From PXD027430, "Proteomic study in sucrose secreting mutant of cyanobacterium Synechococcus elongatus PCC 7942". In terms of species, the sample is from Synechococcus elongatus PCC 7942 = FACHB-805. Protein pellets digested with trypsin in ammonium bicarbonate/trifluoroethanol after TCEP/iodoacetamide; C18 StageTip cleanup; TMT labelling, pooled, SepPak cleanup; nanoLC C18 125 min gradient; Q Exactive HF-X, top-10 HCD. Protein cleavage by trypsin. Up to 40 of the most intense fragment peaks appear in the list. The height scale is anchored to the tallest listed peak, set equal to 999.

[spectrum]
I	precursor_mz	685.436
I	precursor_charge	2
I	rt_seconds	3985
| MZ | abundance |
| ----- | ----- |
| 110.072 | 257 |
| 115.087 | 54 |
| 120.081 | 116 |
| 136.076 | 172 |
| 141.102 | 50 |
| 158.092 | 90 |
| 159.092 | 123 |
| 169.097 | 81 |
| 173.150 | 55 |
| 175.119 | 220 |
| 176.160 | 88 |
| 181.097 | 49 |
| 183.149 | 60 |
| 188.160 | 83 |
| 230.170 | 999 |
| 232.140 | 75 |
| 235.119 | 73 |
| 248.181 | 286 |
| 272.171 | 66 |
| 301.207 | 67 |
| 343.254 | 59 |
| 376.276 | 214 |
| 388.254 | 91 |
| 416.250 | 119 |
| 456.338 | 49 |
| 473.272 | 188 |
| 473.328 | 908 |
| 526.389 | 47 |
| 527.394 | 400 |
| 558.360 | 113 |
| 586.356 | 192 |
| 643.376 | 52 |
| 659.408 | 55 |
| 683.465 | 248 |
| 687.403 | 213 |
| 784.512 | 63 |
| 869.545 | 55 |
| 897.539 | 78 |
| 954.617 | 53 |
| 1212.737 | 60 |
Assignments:
- y1, 376.276
- y2, 473.328
- y4, 683.465
- y5, 784.512
- y7, 954.617
- b1, 416.250
- b2, 473.272
- b3, 586.356
- b4, 687.403
- b6, 897.539
- a1, 388.254
- a3, 558.360
- a4, 659.408
- a6, 869.545
- W immonium, 159.092
- cleaved tag, 230.170
Leading candidate: [TMT6plex]-WGLTPLPK[TMT6plex] - 99%
PTMs: a TMT 6/10/11-plex tag on the N-terminus and a TMT 6/10/11-plex tag on K8; Explained intensity: 59%; Backbone bonds with an ion: 6 of 7; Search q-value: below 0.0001; Observed mass: 1368.857 Da; Residues the ladder does not order: P5-L6